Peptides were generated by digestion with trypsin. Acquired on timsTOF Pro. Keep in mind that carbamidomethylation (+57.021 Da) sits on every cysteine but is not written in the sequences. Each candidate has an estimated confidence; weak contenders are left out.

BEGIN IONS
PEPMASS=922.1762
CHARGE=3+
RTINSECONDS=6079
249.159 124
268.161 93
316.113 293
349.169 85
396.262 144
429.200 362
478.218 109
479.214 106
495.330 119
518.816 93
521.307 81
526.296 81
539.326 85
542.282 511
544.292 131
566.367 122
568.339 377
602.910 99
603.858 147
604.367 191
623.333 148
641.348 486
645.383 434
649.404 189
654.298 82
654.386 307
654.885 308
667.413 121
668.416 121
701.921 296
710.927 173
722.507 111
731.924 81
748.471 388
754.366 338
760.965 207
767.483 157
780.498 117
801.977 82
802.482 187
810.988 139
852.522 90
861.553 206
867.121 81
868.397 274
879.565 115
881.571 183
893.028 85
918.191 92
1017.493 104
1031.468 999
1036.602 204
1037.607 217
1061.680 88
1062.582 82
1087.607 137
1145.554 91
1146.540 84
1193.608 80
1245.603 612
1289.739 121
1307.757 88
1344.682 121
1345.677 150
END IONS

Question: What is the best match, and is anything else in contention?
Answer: DAELLVKPGIVATLVTLYNYLEDSK [high, 99%]

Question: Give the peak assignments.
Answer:
b3: 316.113
y3: 349.169
internal KPGI: 396.262
b4: 429.200
y4: 478.218
b10++: 518.816
b5: 542.282
b11++: 568.339
b12++: 603.858
b6-H2O: 623.333
b6: 641.348
b13-H2O++: 645.383
b13++: 654.386
b13++ M+1: 654.885
b14-H2O++: 701.921
b14++: 710.927
y6: 754.366
b16-H2O++: 801.977
b16-NH3++: 802.482
b16++: 810.988
y7: 868.397
y8: 1031.468
b10: 1036.602
b10 M+1: 1037.607
y19++: 1062.582
b20++: 1087.607
y10: 1245.603
y23++: 1289.739
b13: 1307.757
y11: 1344.682
y11 M+1: 1345.677

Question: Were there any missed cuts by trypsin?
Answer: The peptide contains none.